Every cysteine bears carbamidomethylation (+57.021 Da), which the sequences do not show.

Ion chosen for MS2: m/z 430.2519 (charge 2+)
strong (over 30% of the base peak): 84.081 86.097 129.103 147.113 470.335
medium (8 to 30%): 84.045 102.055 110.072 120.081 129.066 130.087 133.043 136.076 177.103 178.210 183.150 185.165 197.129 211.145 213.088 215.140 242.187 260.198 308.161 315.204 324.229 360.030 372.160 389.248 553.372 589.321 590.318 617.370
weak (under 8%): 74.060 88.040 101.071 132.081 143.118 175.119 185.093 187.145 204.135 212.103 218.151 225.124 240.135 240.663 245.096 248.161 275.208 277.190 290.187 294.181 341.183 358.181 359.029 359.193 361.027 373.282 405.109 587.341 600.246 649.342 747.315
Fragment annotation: y1 (147.113) | y2 (260.198) | y3 (373.282) | y4 (470.335) | y5 (617.370) | y1-H2O (129.103) | y1-NH3 (130.087) | y2-H2O (242.187) | y5-CH4SO (553.372) | b2-H2O (225.124) | b3-H2O (372.160) | a1 (102.055) | a2 (215.140) | int. PII (324.229) | int. IM[Oxidation]P (358.181) | immonium E-H2O (84.045) | immonium K-NH3 (84.081) | immonium L/I (86.097)
Possible peptides:
#1 EIM[Oxidation]PIIK (99%)
Elemental formula: C39H70N8O11S | Monoisotopic mass: 858.4885 Da | Bonds covered: 5 of 6 | Residues whose order the peaks leave open: E1-I2

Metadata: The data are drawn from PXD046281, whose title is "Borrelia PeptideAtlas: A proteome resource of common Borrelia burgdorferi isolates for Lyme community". The analysed material came from Borreliella burgdorferi. The sample: run type: fraction series; strain: B31-5A4; extract: total proteome, high pH reversed-phase fractionation; fraction: fraction 13.